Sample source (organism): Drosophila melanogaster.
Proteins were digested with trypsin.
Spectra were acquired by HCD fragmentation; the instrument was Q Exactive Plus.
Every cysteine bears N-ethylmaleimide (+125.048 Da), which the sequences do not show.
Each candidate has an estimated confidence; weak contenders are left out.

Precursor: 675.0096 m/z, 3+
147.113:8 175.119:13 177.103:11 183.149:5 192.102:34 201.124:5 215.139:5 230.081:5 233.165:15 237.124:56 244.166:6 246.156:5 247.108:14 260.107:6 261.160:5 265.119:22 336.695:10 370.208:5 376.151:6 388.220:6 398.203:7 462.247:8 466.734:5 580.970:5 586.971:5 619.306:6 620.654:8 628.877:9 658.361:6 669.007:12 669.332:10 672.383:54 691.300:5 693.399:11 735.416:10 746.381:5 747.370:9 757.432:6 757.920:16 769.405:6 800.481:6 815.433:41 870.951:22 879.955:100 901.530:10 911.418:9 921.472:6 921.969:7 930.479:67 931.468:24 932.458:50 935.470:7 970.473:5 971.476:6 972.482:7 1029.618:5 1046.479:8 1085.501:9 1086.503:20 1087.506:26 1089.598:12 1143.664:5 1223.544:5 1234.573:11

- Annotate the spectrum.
  175.119 = y1 +R; 462.247 = y3 +WT; 672.383 = y5 +PI; 336.695 = y5++; 800.481 = y6 +K; 901.530 = y7 +T; 1029.618 = y8 +K; 1143.664 = y9 +N; 628.877 = y10++ +L; 693.399 = y11++ +E; 757.920 = y12++ +E; 815.433 = y13++ +D; 879.955 = y14++ +E; 586.971 = y14+++; 930.479 = y15++ +T; 620.654 = y15+++; 265.119 = b2 +YT; 1223.544 = b10; 870.951 = y14-H2O++; 921.472 = y15-H2O++; 921.969 = y15-NH3++; 247.108 = b2-H2O; 376.151 = b3-H2O; 237.124 = a2; 669.007 = parent-H2O+++; 669.332 = parent-NH3+++

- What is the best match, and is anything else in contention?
  YTEDEELNKTKPIWTR [secure, 99%]